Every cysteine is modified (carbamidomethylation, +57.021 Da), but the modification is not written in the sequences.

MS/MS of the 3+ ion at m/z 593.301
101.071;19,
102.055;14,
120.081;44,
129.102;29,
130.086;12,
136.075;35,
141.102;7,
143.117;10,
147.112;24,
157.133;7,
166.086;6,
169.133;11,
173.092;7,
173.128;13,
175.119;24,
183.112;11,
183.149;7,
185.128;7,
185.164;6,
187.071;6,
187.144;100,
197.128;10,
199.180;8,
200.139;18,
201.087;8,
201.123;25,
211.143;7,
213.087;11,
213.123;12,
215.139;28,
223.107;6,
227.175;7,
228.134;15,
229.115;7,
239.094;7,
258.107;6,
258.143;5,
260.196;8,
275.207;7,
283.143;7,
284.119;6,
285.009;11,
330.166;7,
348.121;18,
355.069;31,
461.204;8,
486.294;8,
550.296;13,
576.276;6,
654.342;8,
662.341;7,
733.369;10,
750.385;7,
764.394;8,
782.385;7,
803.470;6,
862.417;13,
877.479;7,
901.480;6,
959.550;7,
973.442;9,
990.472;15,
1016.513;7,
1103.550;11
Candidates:
1. TLAEM[Oxidation]LLQEAEEEKK: 99%
Chemical formula: C75H128N18O29S; Theoretical neutral mass: 1776.8815 Da; Intensity explained: 42%; Backbone bonds with an ion: 8 of 14; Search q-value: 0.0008; Protein: Olfactomedin-like protein 1 (OLFML1, Q6UWY5); Protein positions: 118-132; Species: Homo sapiens; Observed mass: 1776.881 Da; Stretches of unproven order: T1-L2, A3-L6
Ions assigned:
101.071;19 <immonium Q>,
102.055;14 <immonium E>,
120.081;44 <?>,
129.102;29 <y_1-18>,
130.086;12 <y_1-17>,
136.075;35 <?>,
141.102;7 <?>,
143.117;10 <?>,
147.112;24 <y_1>,
157.133;7 <?>,
166.086;6 <?>,
169.133;11 <?>,
173.092;7 <?>,
173.128;13 <?>,
175.119;24 <?>,
183.112;11 <?>,
183.149;7 <?>,
185.128;7 <?>,
185.164;6 <?>,
187.071;6 <?>,
187.144;100 <a_2>,
197.128;10 <b_2-18>,
199.180;8 <?>,
200.139;18 <?>,
201.087;8 <?>,
201.123;25 <?>,
211.143;7 <?>,
213.087;11 <?>,
213.123;12 <?>,
215.139;28 <b_2>,
223.107;6 <?>,
227.175;7 <?>,
228.134;15 <?>,
229.115;7 <?>,
239.094;7 <?>,
258.107;6 <?>,
258.143;5 <y_4-18^2+>,
260.196;8 <?>,
275.207;7 <y_2>,
283.143;7 <?>,
284.119;6 <?>,
285.009;11 <?>,
330.166;7 <?>,
348.121;18 <AEM[Oxidation] internal>,
355.069;31 <?>,
461.204;8 <LAEM[Oxidation] internal>,
486.294;8 <?>,
550.296;13 <?>,
576.276;6 <?>,
654.342;8 <?>,
662.341;7 <y_5>,
733.369;10 <y_6>,
750.385;7 <y_13-64^2+>,
764.394;8 <?>,
782.385;7 <y_13^2+>,
803.470;6 <?>,
862.417;13 <y_7>,
877.479;7 <?>,
901.480;6 <?>,
959.550;7 <?>,
973.442;9 <y_8-17>,
990.472;15 <y_8>,
1016.513;7 <?>,
1103.550;11 <y_9>

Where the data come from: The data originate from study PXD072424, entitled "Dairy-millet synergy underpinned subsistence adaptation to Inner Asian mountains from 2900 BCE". Species of origin: Homo sapiens. Enzymatic digestion was performed using trypsin. Run on Q Exactive HF.